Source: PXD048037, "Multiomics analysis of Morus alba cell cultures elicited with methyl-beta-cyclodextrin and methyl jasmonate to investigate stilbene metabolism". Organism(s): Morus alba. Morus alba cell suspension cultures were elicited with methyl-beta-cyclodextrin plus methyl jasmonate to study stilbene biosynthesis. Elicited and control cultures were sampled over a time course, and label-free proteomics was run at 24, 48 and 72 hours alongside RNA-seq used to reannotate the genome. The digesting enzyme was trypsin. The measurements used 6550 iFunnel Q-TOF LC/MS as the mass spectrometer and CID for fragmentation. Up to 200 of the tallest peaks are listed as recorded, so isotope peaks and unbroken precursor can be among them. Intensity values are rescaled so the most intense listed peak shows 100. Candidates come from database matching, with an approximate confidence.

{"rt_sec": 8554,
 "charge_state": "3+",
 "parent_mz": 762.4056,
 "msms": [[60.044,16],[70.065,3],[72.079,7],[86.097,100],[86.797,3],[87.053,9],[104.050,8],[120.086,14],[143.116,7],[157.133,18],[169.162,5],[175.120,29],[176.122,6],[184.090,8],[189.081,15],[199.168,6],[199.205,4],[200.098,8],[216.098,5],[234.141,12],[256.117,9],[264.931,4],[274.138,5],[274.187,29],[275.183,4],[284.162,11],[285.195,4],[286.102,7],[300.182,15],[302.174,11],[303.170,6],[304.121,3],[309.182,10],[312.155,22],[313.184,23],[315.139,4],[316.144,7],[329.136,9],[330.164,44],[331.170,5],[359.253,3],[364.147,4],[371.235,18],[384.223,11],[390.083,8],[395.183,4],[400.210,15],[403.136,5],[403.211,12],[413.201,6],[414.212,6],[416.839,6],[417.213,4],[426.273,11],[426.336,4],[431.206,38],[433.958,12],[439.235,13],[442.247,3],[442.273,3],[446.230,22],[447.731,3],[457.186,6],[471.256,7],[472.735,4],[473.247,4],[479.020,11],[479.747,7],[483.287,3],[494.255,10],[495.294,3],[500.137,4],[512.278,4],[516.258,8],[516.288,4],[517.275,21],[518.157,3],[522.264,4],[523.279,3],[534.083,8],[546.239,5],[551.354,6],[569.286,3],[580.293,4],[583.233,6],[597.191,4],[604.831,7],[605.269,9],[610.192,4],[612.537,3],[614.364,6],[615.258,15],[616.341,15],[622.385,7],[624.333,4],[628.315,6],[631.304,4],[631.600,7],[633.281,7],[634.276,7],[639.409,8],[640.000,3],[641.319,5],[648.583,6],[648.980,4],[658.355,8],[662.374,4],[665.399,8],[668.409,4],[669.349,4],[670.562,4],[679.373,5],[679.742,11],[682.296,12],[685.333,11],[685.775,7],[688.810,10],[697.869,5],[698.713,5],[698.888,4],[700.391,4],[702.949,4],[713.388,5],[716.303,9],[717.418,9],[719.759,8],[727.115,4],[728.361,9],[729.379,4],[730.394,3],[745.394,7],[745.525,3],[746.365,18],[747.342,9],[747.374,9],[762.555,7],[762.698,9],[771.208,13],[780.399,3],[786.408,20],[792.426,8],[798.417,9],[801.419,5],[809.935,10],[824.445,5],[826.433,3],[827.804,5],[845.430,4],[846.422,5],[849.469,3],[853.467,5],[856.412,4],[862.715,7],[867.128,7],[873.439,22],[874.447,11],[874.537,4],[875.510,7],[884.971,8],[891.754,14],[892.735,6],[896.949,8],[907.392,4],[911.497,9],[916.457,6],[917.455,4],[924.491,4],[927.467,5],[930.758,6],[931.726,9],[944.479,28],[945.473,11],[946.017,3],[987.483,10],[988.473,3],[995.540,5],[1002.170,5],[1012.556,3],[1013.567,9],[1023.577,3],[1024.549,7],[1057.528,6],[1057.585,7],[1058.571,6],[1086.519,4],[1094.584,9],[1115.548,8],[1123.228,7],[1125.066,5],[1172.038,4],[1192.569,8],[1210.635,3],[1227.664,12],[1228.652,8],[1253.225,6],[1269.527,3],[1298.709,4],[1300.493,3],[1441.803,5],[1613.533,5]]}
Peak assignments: 175.120 [y1 +R], 274.187 [y2 +V], 446.230 [y4 +GD], 517.275 [y5 +A], 616.341 [y6 +V], 745.394 [y7 +E], 873.439 [y8 +Q], 944.479 [y9 +A], 472.735 [y9(2+)], 1227.664 [y12 +GII], 1298.709 [y13 +A], 330.164 [b3 +[Formyl]-STL], 431.206 [b4 +T], 546.239 [b5 +D], 633.281 [b6 +S], 746.365 [b7 +L], 845.430 [b8 +V], 916.457 [b9 +A], 987.483 [b10 +A], 1115.548 [b12 +AG], 1228.652 [b13 +I], 728.361 [y7-17], 856.412 [y8-17], 927.467 [y9-17], 312.155 [b3-18], 413.201 [b4-18], 615.258 [b6-18], 1210.635 [b13-18], 302.174 [a3], 313.184 [internal-IAQ], 426.273 [internal-IIAQ], 60.044 [immonium S], 72.079 [immonium V], 86.097 [immonium L/I], 176.122 [y1 M+1], 331.170 [b3 M+1], 747.374 [b7 M+1], 874.447 [y8 M+1], 917.455 [b9 M+1]
Top candidate: [Formyl]-STLTDSLVAAAGIIAQEVAGDVR (confidence 0.75) or S[Formyl]TLTDSLVAAAGIIAQEVAGDVR (confidence 0.10)
Precursor neutral mass: 2284.195 Da